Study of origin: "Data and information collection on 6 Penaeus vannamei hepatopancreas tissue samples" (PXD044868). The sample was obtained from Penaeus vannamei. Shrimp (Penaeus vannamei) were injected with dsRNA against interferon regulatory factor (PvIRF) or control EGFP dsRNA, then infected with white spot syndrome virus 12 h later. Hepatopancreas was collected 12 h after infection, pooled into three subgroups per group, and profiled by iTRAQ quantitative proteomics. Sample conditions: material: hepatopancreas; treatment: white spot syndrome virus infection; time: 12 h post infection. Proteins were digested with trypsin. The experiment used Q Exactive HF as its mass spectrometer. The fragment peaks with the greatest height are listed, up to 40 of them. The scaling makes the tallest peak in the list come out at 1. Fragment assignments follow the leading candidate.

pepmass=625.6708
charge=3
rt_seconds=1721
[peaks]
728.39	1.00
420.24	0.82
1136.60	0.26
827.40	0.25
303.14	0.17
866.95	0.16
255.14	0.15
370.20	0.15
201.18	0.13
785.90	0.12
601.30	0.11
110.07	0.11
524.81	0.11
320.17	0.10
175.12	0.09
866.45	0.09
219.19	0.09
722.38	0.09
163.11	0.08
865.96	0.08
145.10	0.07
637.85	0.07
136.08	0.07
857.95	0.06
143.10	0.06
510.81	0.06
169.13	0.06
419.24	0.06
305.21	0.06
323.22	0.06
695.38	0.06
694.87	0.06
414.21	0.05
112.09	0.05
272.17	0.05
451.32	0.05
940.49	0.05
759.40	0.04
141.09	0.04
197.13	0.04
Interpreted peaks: 112.09 is R-17 immonium | 136.08 is Y immonium | 169.13 is int PV-28 | 175.12 is y1 | 197.13 is int PV | 255.14 is y2-17 | 272.17 is y2 | 320.17 is int YR | 370.20 is b3^2 | 414.21 is y7^2 | 420.24 is b1 | 524.81 is b6^2 | 601.30 is y5 | 637.85 is b8^2 | 694.87 is b9^2 | 695.38 is b9^2 iso1 | 722.38 is b3-17 | 728.39 is y12^2 | 827.40 is y7 | 940.49 is y8 | 1136.60 is y10
Putative peptide: [+304.2054]-DYRPVLPENQSPR (prob. 0.99)
PTMs: an iTRAQ 8-plex tag on the N-terminus; Elemental formula: C75[13C]7H131N24[15N]O25; Theoretical neutral mass: 1873.9953 Da; Error: -2.5 ppm; Bond coverage: 8 of 12; Protein: Cj-cadherin (C7M84_005465, A0A3R7PST9); Residues: 580-592; Organism: Penaeus vannamei; Neutral mass: 1873.991 Da